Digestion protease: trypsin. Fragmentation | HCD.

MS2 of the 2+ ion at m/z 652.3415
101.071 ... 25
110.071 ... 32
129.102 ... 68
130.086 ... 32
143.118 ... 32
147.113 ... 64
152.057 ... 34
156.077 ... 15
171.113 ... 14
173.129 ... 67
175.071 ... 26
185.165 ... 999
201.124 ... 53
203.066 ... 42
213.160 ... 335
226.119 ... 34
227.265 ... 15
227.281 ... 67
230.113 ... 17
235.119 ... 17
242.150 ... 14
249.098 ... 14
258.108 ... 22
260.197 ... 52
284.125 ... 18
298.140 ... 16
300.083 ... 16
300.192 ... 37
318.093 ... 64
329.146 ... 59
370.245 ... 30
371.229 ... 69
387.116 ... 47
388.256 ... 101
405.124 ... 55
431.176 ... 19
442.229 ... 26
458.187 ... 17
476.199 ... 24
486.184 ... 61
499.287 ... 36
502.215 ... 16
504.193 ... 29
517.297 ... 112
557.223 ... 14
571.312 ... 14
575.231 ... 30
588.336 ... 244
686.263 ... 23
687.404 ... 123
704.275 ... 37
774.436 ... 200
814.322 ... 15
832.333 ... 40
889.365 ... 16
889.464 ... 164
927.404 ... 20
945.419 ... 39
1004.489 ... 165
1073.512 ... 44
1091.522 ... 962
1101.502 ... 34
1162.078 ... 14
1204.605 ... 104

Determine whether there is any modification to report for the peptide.
None to report.

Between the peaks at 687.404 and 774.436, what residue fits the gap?
Here the gap is 87.032, a match for serine (S) with its residue mass of 87.032.

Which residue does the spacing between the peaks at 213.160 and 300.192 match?
The gap equals 87.032 and corresponds to serine (S), which has a residue mass of 87.032.

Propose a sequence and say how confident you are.
VLSDDSVAEQLK (0.99)

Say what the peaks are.
- y1 +K, 147.11
- y2 +L, 260.20
- y3 +Q, 388.26
- y4 +E, 517.30
- y5 +A, 588.34
- y6 +V, 687.40
- y7 +S, 774.44
- y8 +D, 889.46
- y9 +D, 1004.49
- y10 +S, 1091.52
- y11 +L, 1204.61
- b2 +VL, 213.16
- b3 +S, 300.19
- y1-H2O, 129.10
- y1-NH3, 130.09
- y3-H2O, 370.25
- y3-NH3, 371.23
- y4-H2O, 499.29
- y5-NH3, 571.31
- y10-H2O, 1073.51
- a2, 185.17
- int. VA-CO, 143.12
- int. VA, 171.11
- int. LS-CO, 173.13
- int. SD-CO, 175.07
- int. LS, 201.12
- int. SD, 203.07
- int. EQ-CO, 230.11
- int. QL, 242.15
- int. EQ, 258.11
- int. SDD-H2O, 300.08
- int. SDD, 318.09
- int. AEQ, 329.15
- int. SDDS, 405.12
- int. LSDD, 431.18
- int. AEQL, 442.23
- imm(Q), 101.07

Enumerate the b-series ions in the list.
b2 and b3.

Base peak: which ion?
m/z 185.165 is labelled a2, which refers to the first 2 residues (VL), charge 1+, minus CO.